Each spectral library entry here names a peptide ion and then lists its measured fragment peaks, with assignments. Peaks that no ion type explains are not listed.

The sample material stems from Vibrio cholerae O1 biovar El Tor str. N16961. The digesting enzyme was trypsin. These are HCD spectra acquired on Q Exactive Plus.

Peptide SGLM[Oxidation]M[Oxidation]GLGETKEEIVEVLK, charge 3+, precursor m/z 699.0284
[
m/z = 129.102 int = 100 annotation = y1-H2O
m/z = 147.112 int = 46 annotation = y1
m/z = 772.429 int = 42 annotation = y14²⁺
m/z = 958.536 int = 38 annotation = y8
m/z = 258.143 int = 36 annotation = b3
m/z = 260.195 int = 35 annotation = y2
m/z = 102.055 int = 34 annotation = E immonium
m/z = 130.085 int = 30 annotation = y1-NH3
m/z = 846.445 int = 24 annotation = y15²⁺ iso1
m/z = 829.489 int = 23 annotation = y7
m/z = 845.940 int = 21 annotation = y15²⁺
m/z = 405.181 int = 19 annotation = b4
m/z = 587.375 int = 18 annotation = y5
m/z = 230.148 int = 11 annotation = a3
m/z = 813.951 int = 9 annotation = y15-CH4SO²⁺
m/z = 488.304 int = 8 annotation = y4
m/z = 744.422 int = 8 annotation = y13²⁺ iso1
m/z = 743.916 int = 8 annotation = y13²⁺
m/z = 359.262 int = 7 annotation = y3
]
How sure: 0.99

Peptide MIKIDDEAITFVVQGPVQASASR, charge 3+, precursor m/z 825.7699
[
m/z = 872.453 int = 100 annotation = y9
m/z = 120.080 int = 43 annotation = F immonium
m/z = 815.433 int = 43 annotation = y8
m/z = 1000.510 int = 42 annotation = y10
m/z = 1099.581 int = 26 annotation = y11
m/z = 1112.557 int = 13 annotation = b10-H2O
m/z = 619.310 int = 13 annotation = y6
m/z = 983.488 int = 12 annotation = y10-NH3
m/z = 916.439 int = 12 annotation = b8
m/z = 556.783 int = 11 annotation = b10-H2O²⁺
m/z = 1029.520 int = 10 annotation = b9
m/z = 1130.573 int = 10 annotation = b10
m/z = 491.256 int = 10 annotation = y5
m/z = 1277.644 int = 9 annotation = b11
m/z = 249.122 int = 8 annotation = int. TF
m/z = 420.218 int = 8 annotation = y4
m/z = 1198.646 int = 7 annotation = y12
m/z = 101.071 int = 5 annotation = Q immonium
m/z = 228.133 int = 5 annotation = int. VQ
m/z = 229.117 int = 5 annotation = int. ID
m/z = 175.118 int = 5 annotation = y1
m/z = 201.122 int = 5 annotation = int. ID-CO
m/z = 348.189 int = 5 annotation = int. TFV
m/z = 217.135 int = 4 annotation = a2
m/z = 221.127 int = 4 annotation = int. TF-CO
m/z = 408.219 int = 4 annotation = y8²⁺
m/z = 716.357 int = 4 annotation = b6
m/z = 855.435 int = 4 annotation = y9-NH3
m/z = 262.149 int = 3 annotation = y2
m/z = 982.504 int = 2 annotation = y10-H2O
m/z = 104.053 int = 2 annotation = M immonium
m/z = 185.128 int = 2 annotation = int. AI
m/z = 630.310 int = 2 annotation = b11-H2O²⁺
m/z = 1259.620 int = 2 annotation = b11-H2O
m/z = 827.394 int = 2 annotation = b7-H2O
m/z = 436.730 int = 2 annotation = y9²⁺
m/z = 247.142 int = 2 annotation = int. FV
]
How sure: 0.99

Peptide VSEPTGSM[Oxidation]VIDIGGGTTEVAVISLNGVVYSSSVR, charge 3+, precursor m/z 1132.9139
[
m/z = 1067.543 int = 100 annotation = y10
m/z = 1267.656 int = 97 annotation = y12
m/z = 953.497 int = 70 annotation = y9
m/z = 1380.742 int = 59 annotation = y13
m/z = 698.340 int = 57 annotation = y6
m/z = 797.408 int = 52 annotation = y7
m/z = 1180.623 int = 45 annotation = y11
m/z = 1017.486 int = 43 annotation = b10
m/z = 1245.597 int = 41 annotation = b12
m/z = 535.281 int = 39 annotation = y5
m/z = 904.401 int = 28 annotation = b9
m/z = 896.478 int = 24 annotation = y8
m/z = 448.250 int = 23 annotation = y4
m/z = 1479.794 int = 19 annotation = y14
m/z = 805.327 int = 18 annotation = b8
m/z = 175.117 int = 17 annotation = y1
m/z = 1227.584 int = 16 annotation = b12-H2O
m/z = 1000.488 int = 15 annotation = b10-H2O iso1
m/z = 1550.836 int = 15 annotation = y15
m/z = 999.479 int = 13 annotation = b10-H2O
m/z = 1250.630 int = 13 annotation = y12-NH3
m/z = 298.139 int = 12 annotation = b3-H2O
m/z = 201.122 int = 12 annotation = int. IS
m/z = 361.217 int = 11 annotation = y3
m/z = 1363.706 int = 11 annotation = y13-NH3
m/z = 270.180 int = 11 annotation = int. VAV
m/z = 589.261 int = 11 annotation = int. PTGSM[Oxidation]V
m/z = 1163.590 int = 10 annotation = y11-NH3
m/z = 136.075 int = 10 annotation = Y immonium
m/z = 787.330 int = 10 annotation = b8-H2O
m/z = 1050.505 int = 9 annotation = y10-NH3
m/z = 886.399 int = 8 annotation = b9-H2O
m/z = 514.252 int = 8 annotation = b5
m/z = 231.097 int = 7 annotation = int. TE
]
How sure: 0.99